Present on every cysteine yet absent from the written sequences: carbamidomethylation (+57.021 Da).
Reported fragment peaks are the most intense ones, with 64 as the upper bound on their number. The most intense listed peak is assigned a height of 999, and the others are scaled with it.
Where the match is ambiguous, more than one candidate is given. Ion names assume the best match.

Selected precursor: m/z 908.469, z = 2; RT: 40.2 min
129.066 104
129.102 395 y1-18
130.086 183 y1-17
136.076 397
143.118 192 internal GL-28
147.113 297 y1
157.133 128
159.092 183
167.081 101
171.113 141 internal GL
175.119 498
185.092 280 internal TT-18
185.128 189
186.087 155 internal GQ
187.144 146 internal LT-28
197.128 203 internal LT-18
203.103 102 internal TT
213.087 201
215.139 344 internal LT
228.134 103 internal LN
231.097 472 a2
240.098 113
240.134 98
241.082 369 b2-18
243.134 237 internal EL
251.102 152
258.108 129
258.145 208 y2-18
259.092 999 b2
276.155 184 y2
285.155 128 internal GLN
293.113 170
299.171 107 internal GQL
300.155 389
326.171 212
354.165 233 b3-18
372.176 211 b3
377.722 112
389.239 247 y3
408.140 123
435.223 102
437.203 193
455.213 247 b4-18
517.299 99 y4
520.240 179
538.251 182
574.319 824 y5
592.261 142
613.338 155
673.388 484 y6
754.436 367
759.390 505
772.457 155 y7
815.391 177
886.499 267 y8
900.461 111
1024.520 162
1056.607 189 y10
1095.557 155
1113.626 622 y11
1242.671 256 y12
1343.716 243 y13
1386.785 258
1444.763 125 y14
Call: EELTTEGGLNVVGQLEK
Reliability: near certain, 99%
Modified residues: none
Calculated monoisotopic mass: 1814.9262 Da
Protein match: Pyridoxine 5'-phosphate synthase (pdxJ, B6EKM6)
Residues: 99-115
Order taken from the database: G8-L9

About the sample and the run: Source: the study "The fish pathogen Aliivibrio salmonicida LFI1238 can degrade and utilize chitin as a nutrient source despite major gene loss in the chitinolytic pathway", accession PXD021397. Sample source (organism): Aliivibrio salmonicida LFI1238. The study tests whether the fish pathogen Aliivibrio salmonicida LFI1238 can degrade and use chitin despite gene decay in its chitinolytic pathway. Proteomics was done on cultures grown on beta-chitin as the sole carbon source, split into supernatant, cell pellet and substrate-bound fractions, to detect the chitinase and lytic polysaccharide monooxygenases. Conditions of this sample: strain: LFI1238; medium: minimal medium with 1% beta-chitin as sole carbon source; time: mid-exponential phase. Digestion: trypsin. The instrument was Q Exactive, and the fragmentation method was HCD.